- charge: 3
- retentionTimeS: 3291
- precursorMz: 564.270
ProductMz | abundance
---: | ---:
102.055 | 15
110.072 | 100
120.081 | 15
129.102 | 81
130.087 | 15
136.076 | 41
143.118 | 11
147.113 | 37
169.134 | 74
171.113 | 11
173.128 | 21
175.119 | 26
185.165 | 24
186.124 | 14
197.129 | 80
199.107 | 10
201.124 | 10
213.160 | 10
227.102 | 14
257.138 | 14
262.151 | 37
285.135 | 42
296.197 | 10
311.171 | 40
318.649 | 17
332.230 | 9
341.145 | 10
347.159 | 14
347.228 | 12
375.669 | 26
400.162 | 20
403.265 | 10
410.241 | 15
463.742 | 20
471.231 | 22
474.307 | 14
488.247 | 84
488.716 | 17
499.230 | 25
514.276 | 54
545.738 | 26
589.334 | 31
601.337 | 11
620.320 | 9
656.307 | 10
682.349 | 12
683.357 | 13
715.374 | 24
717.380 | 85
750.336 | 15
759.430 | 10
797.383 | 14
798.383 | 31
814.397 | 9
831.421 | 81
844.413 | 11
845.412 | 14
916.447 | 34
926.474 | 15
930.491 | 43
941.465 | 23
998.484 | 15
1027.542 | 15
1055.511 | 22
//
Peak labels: 175.119: y1 +R; 262.151: y2 +S; 488.247: y4 +PE; 601.337: y5 +I; 715.374: y6 +N; 844.413: y7 +E; 941.465: y8 +P; 998.484: y9 +G; 1055.511: y10 +G; 285.135: b2 +HF; 400.162: b3 +D; 499.230: b4 +V; 318.649: b5(2+) +H; 347.159: b6(2+) +G; 750.336: b7 +G; 375.669: b7(2+); 488.716: b9(2+) +PE; 545.738: b10(2+) +N; 257.138: a2; 341.145: int(PEN); 102.055: immonium E; 110.072: immonium H; 120.081: immonium F
Top hit: HFDVHGGPENIPESR
Conf.: 0.99
Mods: none
Theoretical neutral mass: 1689.7859 Da
Backbone bonds with an ion: 12 of 14
Source protein: Fibronectin type III-like domain-containing protein (DPMN_050007, A0A9D4HLU8)
Neutral mass: 1689.788 Da

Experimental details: Sample from Dreissena rostriformis bugensis. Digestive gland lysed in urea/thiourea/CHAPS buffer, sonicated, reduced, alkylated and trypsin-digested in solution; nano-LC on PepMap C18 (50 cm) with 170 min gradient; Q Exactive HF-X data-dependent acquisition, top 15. Experimental condition: material: digestive gland. Digestion was done with trypsin. Which instrument? Q Exactive HF-X.